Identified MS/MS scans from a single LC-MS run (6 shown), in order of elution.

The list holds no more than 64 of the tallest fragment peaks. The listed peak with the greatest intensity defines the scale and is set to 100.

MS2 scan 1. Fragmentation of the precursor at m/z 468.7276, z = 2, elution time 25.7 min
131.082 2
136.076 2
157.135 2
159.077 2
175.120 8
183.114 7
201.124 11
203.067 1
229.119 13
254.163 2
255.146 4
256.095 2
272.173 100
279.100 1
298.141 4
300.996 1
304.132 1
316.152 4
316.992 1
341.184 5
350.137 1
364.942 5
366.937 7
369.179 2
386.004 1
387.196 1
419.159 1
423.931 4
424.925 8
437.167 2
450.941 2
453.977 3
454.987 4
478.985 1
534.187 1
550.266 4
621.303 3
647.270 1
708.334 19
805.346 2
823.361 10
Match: LDSAYDPR
Confidence: 99%
Mods: none; Chemical formula: C40H61N11O15; Calculated monoisotopic mass: 935.4349 Da; Order taken from the database: Y5-D6
Annotated peaks:
- 131.082: internal SA-CO
- 136.076: imm Y
- 159.077: internal SA
- 175.120: y1
- 201.124: a2
- 203.067: internal DS
- 229.119: b2
- 254.163: y2-H2O
- 255.146: y2-NH3
- 272.173: y2
- 279.100: internal YD
- 298.141: b3-H2O
- 316.152: b3
- 350.137: internal AYD
- 369.179: b4-H2O
- 437.167: internal DSAY
- 550.266: y4
- 621.303: y5
- 647.270: b6-H2O
- 708.334: y6
- 805.346: y7-H2O
- 823.361: y7

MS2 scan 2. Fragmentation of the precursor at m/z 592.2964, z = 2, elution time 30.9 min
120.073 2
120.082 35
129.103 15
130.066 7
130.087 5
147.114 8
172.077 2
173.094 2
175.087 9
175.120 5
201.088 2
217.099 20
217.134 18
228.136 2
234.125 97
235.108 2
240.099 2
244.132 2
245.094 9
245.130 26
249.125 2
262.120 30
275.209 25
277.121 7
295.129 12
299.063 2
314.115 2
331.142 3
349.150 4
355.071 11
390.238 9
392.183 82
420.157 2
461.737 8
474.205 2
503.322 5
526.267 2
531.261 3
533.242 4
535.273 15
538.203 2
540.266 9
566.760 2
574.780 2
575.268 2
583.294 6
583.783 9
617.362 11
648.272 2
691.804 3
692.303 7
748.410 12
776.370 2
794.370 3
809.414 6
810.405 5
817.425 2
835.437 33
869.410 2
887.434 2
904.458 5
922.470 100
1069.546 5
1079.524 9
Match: NFSSMNLDKK
Confidence: 99%
Mods: none; Chemical formula: C50H82N14O17S; Calculated monoisotopic mass: 1182.5703 Da; Order taken from the database: none
Annotated peaks:
- 120.082: imm F
- 129.103: y1-H2O
- 130.087: y1-NH3
- 147.114: y1
- 217.099: internal FS-H2O
- 228.136: internal NL
- 234.125: a2
- 235.108: internal FS
- 244.132: internal DK
- 245.094: b2-NH3
- 262.120: b2
- 275.209: y2
- 331.142: b3-H2O
- 349.150: b3
- 390.238: y3
- 420.157: internal SSMN
- 461.737: y8^2+
- 474.205: internal MNLD
- 503.322: y4
- 526.267: y9-H2O^2+
- 535.273: y9^2+
- 583.294: precursor-H2O^2+
- 583.783: precursor-NH3^2+
- 617.362: y5
- 748.410: y6
- 817.425: y7-H2O
- 835.437: y7
- 904.458: y8-H2O
- 922.470: y8
- 1069.546: y9

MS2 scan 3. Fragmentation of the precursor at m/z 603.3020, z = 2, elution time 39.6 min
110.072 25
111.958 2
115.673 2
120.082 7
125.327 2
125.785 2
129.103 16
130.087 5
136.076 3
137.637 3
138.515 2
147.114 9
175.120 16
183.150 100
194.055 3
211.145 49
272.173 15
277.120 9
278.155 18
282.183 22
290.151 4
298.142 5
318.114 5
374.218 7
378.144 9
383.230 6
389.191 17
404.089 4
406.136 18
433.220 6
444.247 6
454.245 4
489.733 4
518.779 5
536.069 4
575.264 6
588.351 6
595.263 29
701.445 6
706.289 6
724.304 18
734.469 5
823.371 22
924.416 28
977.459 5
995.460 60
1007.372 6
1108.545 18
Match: PLATVEGMEMK
Confidence: 99%
Mods: none; Chemical formula: C51H88N12O17S2; Calculated monoisotopic mass: 1204.5832 Da; Order taken from the database: G7-E9
Annotated peaks:
- 129.103: y1-H2O
- 130.087: y1-NH3
- 147.114: y1
- 183.150: a2
- 211.145: b2
- 278.155: y2
- 282.183: b3
- 318.114: internal EGM
- 383.230: b4
- 389.191: y3-H2O
- 595.263: y5
- 706.289: y6-H2O
- 724.304: y6
- 823.371: y7
- 924.416: y8
- 995.460: y9
- 1108.545: y10

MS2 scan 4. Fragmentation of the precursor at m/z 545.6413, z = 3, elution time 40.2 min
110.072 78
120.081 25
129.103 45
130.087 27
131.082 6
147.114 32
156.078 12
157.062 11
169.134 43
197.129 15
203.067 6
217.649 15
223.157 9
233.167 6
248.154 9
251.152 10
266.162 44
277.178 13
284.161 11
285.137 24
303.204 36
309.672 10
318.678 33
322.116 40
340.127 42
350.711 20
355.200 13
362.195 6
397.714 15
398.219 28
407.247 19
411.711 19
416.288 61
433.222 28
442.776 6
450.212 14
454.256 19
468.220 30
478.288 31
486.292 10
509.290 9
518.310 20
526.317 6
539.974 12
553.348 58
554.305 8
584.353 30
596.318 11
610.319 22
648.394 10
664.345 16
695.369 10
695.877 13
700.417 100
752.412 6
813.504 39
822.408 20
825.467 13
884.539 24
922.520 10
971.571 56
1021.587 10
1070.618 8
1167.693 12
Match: SDHKPVSALFHIGVK
Confidence: 99%
Mods: none; Chemical formula: C75H119N21O20; Calculated monoisotopic mass: 1633.8940 Da; Order taken from the database: S1-D2, P5-V6
Annotated peaks:
- 110.072: imm H
- 120.081: imm F
- 129.103: y1-H2O
- 130.087: y1-NH3
- 147.114: y1
- 169.134: internal PV-CO
- 197.129: internal PV
- 203.067: b2
- 223.157: internal HI-CO
- 251.152: internal HI
- 266.162: internal HK
- 277.178: y5^2+
- 284.161: internal PVS
- 285.137: internal FH
- 303.204: y3
- 322.116: b3-H2O
- 340.127: b3
- 350.711: y6^2+
- 355.200: internal PVSA
- 398.219: internal LFH
- 411.711: b8^2+
- 416.288: y4
- 442.776: y8^2+
- 450.212: b4-H2O
- 468.220: b4
- 478.288: y13^3+
- 486.292: y9^2+
- 553.348: y5
- 584.353: y11^2+
- 610.319: b11^2+
- 648.394: y12^2+
- 664.345: b6
- 695.369: b13^2+
- 695.877: b13^2+ isotope
- 700.417: y6
- 813.504: y7
- 822.408: b8
- 884.539: y8
- 971.571: y9
- 1167.693: y11

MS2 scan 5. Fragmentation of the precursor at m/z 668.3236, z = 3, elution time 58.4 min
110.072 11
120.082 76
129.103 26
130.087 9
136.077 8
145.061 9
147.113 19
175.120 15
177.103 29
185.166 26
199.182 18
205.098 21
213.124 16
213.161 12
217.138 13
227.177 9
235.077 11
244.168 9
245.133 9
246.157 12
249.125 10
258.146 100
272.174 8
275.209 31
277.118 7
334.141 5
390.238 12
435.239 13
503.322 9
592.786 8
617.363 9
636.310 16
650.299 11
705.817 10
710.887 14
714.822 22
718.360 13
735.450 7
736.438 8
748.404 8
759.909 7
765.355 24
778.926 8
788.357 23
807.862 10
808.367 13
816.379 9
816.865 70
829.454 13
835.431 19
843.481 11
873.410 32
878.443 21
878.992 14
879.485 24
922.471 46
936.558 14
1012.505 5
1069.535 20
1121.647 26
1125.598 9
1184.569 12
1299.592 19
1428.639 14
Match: SGLLGFEDN(deam)FSSMNLDKK
Confidence: 99%
Mods: deamidation on N9; Chemical formula: C87H135N21O31S; Calculated monoisotopic mass: 2001.9354 Da; Order taken from the database: S1-G2
Annotated peaks:
- 120.082: imm F
- 129.103: y1-H2O
- 130.087: y1-NH3
- 145.061: b2
- 147.113: y1
- 177.103: internal GF-CO
- 199.182: internal LL-CO
- 205.098: internal GF
- 227.177: internal LL
- 249.125: internal FE-CO
- 258.146: b3
- 275.209: y2
- 277.118: internal FE
- 334.141: internal GFE
- 390.238: y3
- 503.322: y4
- 592.786: y10^2+
- 617.363: y5
- 650.299: y11^2+
- 705.817: y12-H2O^2+
- 714.822: y12^2+
- 748.404: y6
- 788.357: y13^2+
- 807.862: y14-H2O^2+
- 808.367: y14-H2O^2+ isotope
- 816.865: y14^2+
- 835.431: y7
- 873.410: y15^2+
- 922.471: y8
- 1069.535: y9
- 1184.569: y10
- 1299.592: y11
- 1428.639: y12

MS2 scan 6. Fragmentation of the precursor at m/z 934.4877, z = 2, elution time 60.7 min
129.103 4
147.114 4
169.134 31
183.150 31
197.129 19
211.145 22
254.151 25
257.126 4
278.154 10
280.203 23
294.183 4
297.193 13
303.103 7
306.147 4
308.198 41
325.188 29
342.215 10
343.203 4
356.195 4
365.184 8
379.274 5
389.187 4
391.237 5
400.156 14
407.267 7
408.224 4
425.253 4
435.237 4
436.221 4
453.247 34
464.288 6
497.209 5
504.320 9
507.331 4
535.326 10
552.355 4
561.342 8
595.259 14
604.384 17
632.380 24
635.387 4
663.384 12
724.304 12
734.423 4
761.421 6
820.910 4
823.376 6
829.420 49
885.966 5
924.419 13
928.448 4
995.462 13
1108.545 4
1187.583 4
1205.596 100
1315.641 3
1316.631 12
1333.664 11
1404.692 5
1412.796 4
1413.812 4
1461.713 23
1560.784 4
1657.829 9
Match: PLPVGAQPLATVEGMEMK
Confidence: 99%
Mods: none; Chemical formula: C82H138N20O25S2; Calculated monoisotopic mass: 1866.9583 Da; Order taken from the database: G14-E16
Annotated peaks:
- 129.103: y1-H2O
- 147.114: y1
- 169.134: internal PV-CO
- 183.150: a2
- 197.129: internal PV
- 211.145: b2
- 254.151: internal PVG
- 257.126: internal GAQ
- 278.154: y2
- 280.203: a3
- 308.198: b3
- 325.188: internal PVGA
- 356.195: internal VGAQ
- 379.274: a4
- 389.187: y3-H2O
- 407.267: b4
- 453.247: internal PVGAQ
- 464.288: b5
- 507.331: a6
- 535.326: b6
- 595.259: y5
- 635.387: a7
- 663.384: b7
- 724.304: y6
- 820.910: y16-NH3^2+
- 823.376: y7
- 829.420: y16^2+
- 885.966: y17^2+
- 924.419: y8
- 995.462: y9
- 1108.545: y10
- 1187.583: y11-H2O
- 1205.596: y11
- 1315.641: y12-H2O
- 1316.631: y12-NH3
- 1333.664: y12
- 1404.692: y13
- 1461.713: y14
- 1560.784: y15
- 1657.829: y16

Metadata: Organism of origin: Homo sapiens. Peptides were fragmented with HCD.